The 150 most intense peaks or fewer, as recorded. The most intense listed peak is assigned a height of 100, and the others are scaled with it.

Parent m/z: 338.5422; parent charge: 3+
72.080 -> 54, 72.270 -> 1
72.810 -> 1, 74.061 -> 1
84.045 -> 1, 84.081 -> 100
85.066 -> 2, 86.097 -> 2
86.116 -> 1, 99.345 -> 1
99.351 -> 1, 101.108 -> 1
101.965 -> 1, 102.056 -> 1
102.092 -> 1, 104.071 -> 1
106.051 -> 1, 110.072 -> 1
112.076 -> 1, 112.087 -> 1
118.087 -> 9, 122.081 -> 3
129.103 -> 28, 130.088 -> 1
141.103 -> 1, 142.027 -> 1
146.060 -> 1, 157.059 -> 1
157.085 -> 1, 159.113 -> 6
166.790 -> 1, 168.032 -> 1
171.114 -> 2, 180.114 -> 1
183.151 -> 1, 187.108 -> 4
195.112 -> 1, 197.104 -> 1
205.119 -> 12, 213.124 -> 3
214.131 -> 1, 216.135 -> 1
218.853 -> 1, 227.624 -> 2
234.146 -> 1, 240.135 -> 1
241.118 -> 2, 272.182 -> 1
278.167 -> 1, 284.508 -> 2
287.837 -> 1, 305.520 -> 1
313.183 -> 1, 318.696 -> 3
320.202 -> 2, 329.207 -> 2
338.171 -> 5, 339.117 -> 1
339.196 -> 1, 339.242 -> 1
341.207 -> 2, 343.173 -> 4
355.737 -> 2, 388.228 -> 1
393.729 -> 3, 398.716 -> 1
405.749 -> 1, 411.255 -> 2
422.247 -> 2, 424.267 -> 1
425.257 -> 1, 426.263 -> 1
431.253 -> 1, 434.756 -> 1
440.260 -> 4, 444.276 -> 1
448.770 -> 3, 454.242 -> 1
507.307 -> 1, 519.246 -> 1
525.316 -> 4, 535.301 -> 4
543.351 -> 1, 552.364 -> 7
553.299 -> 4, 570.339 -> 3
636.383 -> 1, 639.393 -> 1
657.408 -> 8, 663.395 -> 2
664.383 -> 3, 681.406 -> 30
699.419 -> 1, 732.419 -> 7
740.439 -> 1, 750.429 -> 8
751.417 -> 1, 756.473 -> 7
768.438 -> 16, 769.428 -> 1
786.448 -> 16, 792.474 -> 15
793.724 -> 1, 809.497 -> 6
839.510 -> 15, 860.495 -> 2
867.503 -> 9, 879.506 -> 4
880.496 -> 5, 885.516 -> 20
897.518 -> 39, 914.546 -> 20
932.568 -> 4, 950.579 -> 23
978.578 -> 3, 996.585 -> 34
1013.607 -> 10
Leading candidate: KEGRPIKSV
Confidence: very high
PTMs: none
Formula: C44H80N14O13
Theoretical neutral mass: 1012.6029 Da
Bonds covered: 6 of 8
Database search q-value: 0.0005
Protein match: RecQ-like DNA helicase BLM (BLM, P54132)
Taxon: Homo sapiens
Fragment ions: 72.080 (V immonium) | 84.045 (E-H2O immonium) | 84.081 (K-NH3 immonium) | 86.097 (L/I immonium) | 101.108 (a1) | 102.056 (E immonium) | 112.087 (R-NH3 immonium) | 118.087 (y1) | 187.108 (y2-H2O) | 205.119 (y2) | 227.624 (b4-NH3^2) | 240.135 (b2-H2O) | 241.118 (b2-NH3) | 272.182 (y5^2) | 339.242 (internal-PIK) | 341.207 (b6^2) | 343.173 (internal-EGR) | 424.267 (internal-GRPI) | 440.260 (b8-NH3^2) | 448.770 (b8^2) | 454.242 (b4-NH3) | 507.307 (precursor^2) | 543.351 (y5) | 663.395 (b6-H2O) | 664.383 (b6-NH3) | 681.406 (b6) | 756.473 (y7) | 792.474 (b7-NH3) | 809.497 (b7) | 867.503 (y8-H2O) | 879.506 (b8-NH3) | 885.516 (y8) | 1013.607 (precursor)

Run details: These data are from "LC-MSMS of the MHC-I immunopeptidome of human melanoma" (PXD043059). Material from Homo sapiens was analysed. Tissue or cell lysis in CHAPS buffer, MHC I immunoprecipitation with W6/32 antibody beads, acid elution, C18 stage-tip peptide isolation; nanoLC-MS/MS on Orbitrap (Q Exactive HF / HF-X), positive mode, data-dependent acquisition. Experimental condition: extract: MHC class I immunoprecipitated peptides. Protease digestion: not performed.